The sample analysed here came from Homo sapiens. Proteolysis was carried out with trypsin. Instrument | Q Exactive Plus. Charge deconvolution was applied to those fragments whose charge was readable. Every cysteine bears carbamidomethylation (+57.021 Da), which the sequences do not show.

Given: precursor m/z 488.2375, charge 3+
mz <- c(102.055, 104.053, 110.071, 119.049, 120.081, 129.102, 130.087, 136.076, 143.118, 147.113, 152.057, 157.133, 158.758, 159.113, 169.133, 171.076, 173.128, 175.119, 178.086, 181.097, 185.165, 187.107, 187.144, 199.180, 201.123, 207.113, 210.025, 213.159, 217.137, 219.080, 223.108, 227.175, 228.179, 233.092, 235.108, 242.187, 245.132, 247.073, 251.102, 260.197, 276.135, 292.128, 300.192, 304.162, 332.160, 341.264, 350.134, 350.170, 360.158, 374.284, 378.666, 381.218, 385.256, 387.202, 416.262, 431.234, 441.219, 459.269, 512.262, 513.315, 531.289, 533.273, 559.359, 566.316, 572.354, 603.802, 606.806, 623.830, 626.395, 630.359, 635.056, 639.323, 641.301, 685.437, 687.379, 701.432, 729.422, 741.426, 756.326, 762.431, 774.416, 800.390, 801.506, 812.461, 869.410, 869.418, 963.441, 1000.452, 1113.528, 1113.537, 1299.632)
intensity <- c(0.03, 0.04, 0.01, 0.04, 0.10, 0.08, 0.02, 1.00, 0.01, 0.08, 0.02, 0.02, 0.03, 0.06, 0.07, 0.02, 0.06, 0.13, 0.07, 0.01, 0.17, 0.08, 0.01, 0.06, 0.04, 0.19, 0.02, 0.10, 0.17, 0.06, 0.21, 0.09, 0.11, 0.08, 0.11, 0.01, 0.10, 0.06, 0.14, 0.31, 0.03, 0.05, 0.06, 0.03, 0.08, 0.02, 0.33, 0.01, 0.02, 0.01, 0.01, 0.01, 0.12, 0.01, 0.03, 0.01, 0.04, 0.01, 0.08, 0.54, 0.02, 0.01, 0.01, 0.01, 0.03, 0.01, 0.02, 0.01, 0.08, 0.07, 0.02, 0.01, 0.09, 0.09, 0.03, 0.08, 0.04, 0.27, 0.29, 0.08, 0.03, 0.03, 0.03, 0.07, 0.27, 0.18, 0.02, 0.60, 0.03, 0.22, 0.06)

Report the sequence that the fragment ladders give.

Precursor at m/z 488.2375 and 3+, hence neutral mass 1461.691 Da.

We read the y series from the C-terminus, starting from water plus a proton (19.018):
y1 175.119: +156.101 = R
y2 304.162: +129.043 = E
y3 441.219: +137.057 = H
y4 512.262: +71.043 = A
y5 641.301: +129.039 = E
y6 756.326: +115.025 = D
y7 869.410: +113.084 = L/I
y8 1000.452: +131.042 = M
y9 1113.537: +113.085 = L/I
y 1299.632: +186.095 = possibly W, or S + V
Final y -> MH+: 163.07 = Y

b series read N-terminus first; origin at a proton (1.007):
b2 251.102: +250.095 = possibly S + Y
b3 350.170: +99.068 = V

Given the precursor mass, the b ion at 251.102 and the y ion at 1299.632 break bonds that are 87.03 apart: S

The matching sequence is YSVIMLDEAHER, which has a calculated mass of 1461.692 Da. The masses do not tell L from I, so that choice is not read from the ladders.

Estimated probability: 0.99
Fragment ions:
- immonium E, 102.055
- immonium M, 104.053
- immonium H, 110.071
- immonium Y, 136.076
- int. SV-CO, 159.113
- y1, 175.119
- int. VI-CO, 185.165
- int. SV, 187.107
- int. VI, 213.159
- int. IM-CO, 217.137
- a2, 223.108
- b2-H2O, 233.092
- int. IM, 245.132
- b2, 251.102
- int. SVI, 300.192
- y2, 304.162
- b3-H2O, 332.160
- b3, 350.170
- int. MLD, 360.158
- y6 2+, 378.666
- int. SVIM, 431.234
- y3, 441.219
- y4, 512.262
- y10 2+, 606.806
- y5, 641.301
- y6, 756.326
- y7, 869.410
- y8, 1000.452
- y9, 1113.537
- y11, 1299.632